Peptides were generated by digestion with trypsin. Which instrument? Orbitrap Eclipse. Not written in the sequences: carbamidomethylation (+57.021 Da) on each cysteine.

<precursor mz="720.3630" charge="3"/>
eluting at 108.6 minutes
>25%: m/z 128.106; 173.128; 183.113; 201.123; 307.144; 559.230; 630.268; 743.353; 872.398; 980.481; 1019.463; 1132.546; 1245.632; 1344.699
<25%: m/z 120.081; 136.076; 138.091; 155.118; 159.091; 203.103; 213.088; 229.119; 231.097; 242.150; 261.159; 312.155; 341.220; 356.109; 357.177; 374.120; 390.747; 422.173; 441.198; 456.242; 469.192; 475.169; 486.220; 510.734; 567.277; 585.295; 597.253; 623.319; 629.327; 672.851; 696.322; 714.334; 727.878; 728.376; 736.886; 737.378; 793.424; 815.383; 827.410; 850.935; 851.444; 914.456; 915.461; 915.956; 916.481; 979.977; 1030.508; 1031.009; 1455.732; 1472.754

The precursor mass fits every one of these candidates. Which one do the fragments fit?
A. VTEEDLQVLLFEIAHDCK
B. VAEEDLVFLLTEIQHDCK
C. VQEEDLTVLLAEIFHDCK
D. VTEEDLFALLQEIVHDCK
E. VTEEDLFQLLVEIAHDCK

A.

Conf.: near certain
Peak assignments: 120.081 -> immonium F; 173.128 -> a2; 183.113 -> b2-18; 201.123 -> b2; 203.103 -> int(TE-28); 213.088 -> int(TE-18); 229.119 -> int(DL); 231.097 -> int(TE); 242.150 -> int(LQ); 261.159 -> int(LF); 307.144 -> y2; 312.155 -> b3-18; 341.220 -> int(LQV); 356.109 -> int(EED-18); 357.177 -> int(DLQ); 374.120 -> int(EED); 422.173 -> y3; 441.198 -> b4-18; 475.169 -> int(TEED); 486.220 -> int(EDLQ); 559.230 -> y4; 623.319 -> y10^2+; 630.268 -> y5; 672.851 -> y11^2+; 727.878 -> y12-18^2+; 728.376 -> y12-17^2+; 736.886 -> y12^2+; 743.353 -> y6; 793.424 -> y13^2+; 815.383 -> b7; 850.935 -> y14^2+; 851.444 -> y14^2+ isotope; 872.398 -> y7; 914.456 -> b8; 915.461 -> y15^2+; 915.956 -> y15^2+ isotope; 979.977 -> y16^2+; 980.481 -> y16^2+ isotope; 1019.463 -> y8; 1030.508 -> y17^2+; 1031.009 -> y17^2+ isotope; 1132.546 -> y9; 1245.632 -> y10; 1344.699 -> y11; 1455.732 -> y12-17; 1472.754 -> y12